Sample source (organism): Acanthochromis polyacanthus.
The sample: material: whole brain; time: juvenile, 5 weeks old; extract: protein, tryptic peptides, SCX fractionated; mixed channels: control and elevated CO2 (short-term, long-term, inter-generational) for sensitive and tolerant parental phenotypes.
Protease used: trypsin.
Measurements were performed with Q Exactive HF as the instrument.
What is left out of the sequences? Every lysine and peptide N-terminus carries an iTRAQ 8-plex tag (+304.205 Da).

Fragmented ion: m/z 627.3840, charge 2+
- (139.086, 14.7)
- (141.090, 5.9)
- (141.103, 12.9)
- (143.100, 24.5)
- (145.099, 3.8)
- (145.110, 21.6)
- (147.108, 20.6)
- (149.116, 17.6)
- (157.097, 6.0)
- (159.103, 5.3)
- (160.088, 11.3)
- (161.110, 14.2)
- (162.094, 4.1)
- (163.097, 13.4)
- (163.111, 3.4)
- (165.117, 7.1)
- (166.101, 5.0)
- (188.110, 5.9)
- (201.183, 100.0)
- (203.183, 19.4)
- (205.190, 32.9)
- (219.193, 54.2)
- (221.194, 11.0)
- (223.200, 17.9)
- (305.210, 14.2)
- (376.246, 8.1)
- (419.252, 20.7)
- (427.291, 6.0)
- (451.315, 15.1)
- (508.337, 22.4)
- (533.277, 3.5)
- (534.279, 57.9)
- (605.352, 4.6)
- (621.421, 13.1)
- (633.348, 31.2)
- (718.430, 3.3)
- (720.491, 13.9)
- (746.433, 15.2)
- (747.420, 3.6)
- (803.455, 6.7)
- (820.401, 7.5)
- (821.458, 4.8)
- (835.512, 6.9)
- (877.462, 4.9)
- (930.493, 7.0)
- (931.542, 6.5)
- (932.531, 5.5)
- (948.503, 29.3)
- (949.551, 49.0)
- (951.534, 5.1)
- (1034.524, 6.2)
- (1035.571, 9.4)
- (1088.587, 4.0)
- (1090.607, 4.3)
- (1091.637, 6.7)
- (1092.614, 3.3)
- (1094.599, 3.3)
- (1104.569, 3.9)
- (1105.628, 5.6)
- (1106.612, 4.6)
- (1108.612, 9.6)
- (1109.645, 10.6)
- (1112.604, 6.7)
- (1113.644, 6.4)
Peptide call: GGDVAVK (prob. 85%); else anything else (prob. 15%)
Modifications: only the fixed ones
Calculated mass: 1252.7601 Da
Intensity explained: 21%
Cleavages seen: 4 of 6
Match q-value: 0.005
Peak annotations:
* 305.210 = tag ion
* 419.252 = b2
* 451.315 = y1
* 534.279 = b3
* 605.352 = a4
* 621.421 = y3
* 633.348 = b4
* 720.491 = y4
* 803.455 = b6
* 835.512 = y5